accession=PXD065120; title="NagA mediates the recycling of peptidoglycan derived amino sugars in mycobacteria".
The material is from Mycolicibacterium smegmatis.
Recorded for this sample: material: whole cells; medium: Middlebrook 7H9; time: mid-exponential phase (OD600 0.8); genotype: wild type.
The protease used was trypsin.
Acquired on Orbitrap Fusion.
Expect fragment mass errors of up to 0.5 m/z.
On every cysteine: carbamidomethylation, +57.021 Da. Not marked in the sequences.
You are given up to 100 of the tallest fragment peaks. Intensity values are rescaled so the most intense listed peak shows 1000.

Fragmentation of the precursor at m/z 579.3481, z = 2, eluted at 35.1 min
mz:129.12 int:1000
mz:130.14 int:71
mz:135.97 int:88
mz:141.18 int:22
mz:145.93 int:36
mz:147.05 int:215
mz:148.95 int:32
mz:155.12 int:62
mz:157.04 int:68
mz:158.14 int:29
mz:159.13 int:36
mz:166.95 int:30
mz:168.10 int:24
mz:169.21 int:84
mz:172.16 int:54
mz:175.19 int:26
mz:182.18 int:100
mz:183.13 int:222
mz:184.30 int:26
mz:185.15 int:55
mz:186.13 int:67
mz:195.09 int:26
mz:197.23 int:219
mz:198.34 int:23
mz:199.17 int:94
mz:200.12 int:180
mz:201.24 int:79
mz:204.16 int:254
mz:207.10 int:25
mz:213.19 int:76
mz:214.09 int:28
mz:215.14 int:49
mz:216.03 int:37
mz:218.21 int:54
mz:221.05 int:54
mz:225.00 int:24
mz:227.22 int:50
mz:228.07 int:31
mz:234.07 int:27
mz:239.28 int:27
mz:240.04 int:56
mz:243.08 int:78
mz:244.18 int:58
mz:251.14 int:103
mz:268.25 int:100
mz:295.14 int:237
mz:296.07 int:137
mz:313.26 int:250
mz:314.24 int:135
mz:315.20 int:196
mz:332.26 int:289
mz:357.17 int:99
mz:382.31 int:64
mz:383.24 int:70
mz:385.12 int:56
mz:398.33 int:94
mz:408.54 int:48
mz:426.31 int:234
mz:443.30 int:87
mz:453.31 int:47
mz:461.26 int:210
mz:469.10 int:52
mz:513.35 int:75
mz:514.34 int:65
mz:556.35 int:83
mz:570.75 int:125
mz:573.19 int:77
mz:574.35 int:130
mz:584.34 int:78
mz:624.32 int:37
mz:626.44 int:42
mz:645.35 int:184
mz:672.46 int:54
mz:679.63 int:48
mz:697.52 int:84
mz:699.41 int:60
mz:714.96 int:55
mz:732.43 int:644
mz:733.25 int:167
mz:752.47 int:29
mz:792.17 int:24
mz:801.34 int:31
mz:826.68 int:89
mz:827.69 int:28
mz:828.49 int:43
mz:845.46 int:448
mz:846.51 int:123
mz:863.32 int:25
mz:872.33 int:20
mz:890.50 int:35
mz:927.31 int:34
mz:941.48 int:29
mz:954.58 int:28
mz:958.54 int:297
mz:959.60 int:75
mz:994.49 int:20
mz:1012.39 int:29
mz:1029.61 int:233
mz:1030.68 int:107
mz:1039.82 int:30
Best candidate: KAILSALEQGK (very strong)
Modified residues: none
Monoisotopic mass: 1156.6816 Da
Error: +0.1 ppm
Matched intensity: 64%
Source protein: Homoserine dehydrogenase (MSMEG_4957, A0R221)
Residues: 88-98
Protein's organism: Mycolicibacterium smegmatis
Observed mass: 1156.682 Da
Stretches of unproven order: none
Fragment assignments:
- 129.12: y1-H2O
- 147.05: y1
- 172.16: a2
- 182.18: b2-H2O
- 183.13: b2-NH3
- 186.13: y2-H2O
- 200.12: b2
- 204.16: y2
- 295.14: b3-H2O
- 313.26: b3
- 315.20: y3-NH3
- 332.26: y3
- 398.33: a4
- 426.31: b4
- 443.30: y4-H2O
- 461.26: y4
- 513.35: b5
- 556.35: y5-H2O or a6
- 574.35: y5
- 584.34: b6
- 645.35: y6
- 697.52: b7
- 732.43: y7
- 733.25: y7 iso1
- 828.49: y8-NH3
- 845.46: y8
- 846.51: y8 iso1
- 954.58: b9
- 958.54: y9
- 959.60: y9 iso1
- 994.49: b10-NH3
- 1029.61: y10
- 1030.68: y10 iso1